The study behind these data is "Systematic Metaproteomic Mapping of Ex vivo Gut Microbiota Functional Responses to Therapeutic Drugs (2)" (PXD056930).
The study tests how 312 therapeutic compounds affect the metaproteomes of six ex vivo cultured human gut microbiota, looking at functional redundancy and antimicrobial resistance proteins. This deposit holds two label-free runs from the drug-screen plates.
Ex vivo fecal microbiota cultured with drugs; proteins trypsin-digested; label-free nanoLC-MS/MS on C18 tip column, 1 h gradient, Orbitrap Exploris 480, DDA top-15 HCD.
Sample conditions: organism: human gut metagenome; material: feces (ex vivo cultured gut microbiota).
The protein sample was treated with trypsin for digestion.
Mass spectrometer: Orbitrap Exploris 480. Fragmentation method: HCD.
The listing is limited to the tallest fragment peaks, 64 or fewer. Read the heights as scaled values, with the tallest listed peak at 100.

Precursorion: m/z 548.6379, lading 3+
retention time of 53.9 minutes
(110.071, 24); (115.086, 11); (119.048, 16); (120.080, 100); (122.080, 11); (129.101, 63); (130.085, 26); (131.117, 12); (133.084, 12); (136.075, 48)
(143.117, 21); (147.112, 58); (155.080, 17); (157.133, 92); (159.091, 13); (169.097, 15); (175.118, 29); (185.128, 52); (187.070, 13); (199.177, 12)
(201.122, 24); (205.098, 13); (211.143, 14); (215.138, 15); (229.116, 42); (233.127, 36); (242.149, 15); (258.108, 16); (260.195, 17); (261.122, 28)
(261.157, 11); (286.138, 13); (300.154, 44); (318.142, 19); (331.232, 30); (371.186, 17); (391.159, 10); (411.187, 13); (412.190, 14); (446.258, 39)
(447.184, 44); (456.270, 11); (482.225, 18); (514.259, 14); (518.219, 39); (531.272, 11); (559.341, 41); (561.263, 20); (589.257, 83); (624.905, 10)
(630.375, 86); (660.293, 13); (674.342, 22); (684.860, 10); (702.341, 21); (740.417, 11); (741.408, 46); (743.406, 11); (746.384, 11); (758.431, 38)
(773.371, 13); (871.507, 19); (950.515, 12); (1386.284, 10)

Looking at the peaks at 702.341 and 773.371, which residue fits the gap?
The residue mass of alanine (A) is 71.037, which matches the gap of 71.030.

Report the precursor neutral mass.
The calculation (m/z − 1.00728) × 3 returns 1642.892 Da.

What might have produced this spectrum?
LAPYGEAALQALDALK, very strong, 99%

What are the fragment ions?
y1-H2O 129.101, y1-NH3 130.085, immonium Y 136.075, y1 147.112, a2 157.133, b2 185.128, int(GEA) 258.108, y2 260.195, int(ALD) 300.154, int(PYG) 318.142, y3 331.232, y4 446.258, int(PYGE) 447.184, int(PYGEA) 518.219, y5 559.341, int(PYGEAA) 589.257, y6 630.375, a7 674.342, b7 702.341, y7-NH3 741.408, y7 758.431, b8 773.371

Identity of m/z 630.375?
The signal at m/z 630.375 is annotated y6: the last 6 residues (ALDALK), charge 1+.

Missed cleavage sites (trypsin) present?
No.

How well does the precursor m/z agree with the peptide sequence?
Expected m/z 548.6383; deviation -0.7 ppm.